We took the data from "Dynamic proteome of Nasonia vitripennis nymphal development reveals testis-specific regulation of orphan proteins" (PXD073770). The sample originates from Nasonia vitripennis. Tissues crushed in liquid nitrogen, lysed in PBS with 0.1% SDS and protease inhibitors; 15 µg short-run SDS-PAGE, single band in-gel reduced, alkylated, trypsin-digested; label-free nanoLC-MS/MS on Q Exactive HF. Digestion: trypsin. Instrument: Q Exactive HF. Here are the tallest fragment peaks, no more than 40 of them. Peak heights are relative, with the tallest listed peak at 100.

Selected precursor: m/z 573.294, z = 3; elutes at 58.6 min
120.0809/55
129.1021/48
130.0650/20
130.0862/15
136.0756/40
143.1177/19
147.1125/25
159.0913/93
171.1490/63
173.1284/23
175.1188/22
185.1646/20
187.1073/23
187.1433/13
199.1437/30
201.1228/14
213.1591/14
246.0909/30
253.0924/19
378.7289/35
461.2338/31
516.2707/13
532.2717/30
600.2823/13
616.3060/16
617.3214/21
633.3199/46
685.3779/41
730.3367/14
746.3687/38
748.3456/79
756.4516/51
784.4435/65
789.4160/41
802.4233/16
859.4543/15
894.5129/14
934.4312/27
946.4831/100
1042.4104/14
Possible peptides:
  GPIRFNVWDTAGQEK 0.99
Mods: none | Chemical formula: C77H116N22O23 | Calculated monoisotopic mass: 1716.8584 Da | Bonds covered: 7 of 14 | Residues whose order the peaks leave open: G1-N6, G12-E14
Labelled peaks: 120.0809 = immonium F, 129.1021 = y1-H2O, 130.0862 = y1-NH3, 147.1125 = y1, 159.0913 = immonium W, 461.2338 = y4, 532.2717 = y5, 633.3199 = y6, 685.3779 = b6, 730.3367 = y7-H2O, 748.3456 = y7, 756.4516 = a7, 784.4435 = b7, 934.4312 = y8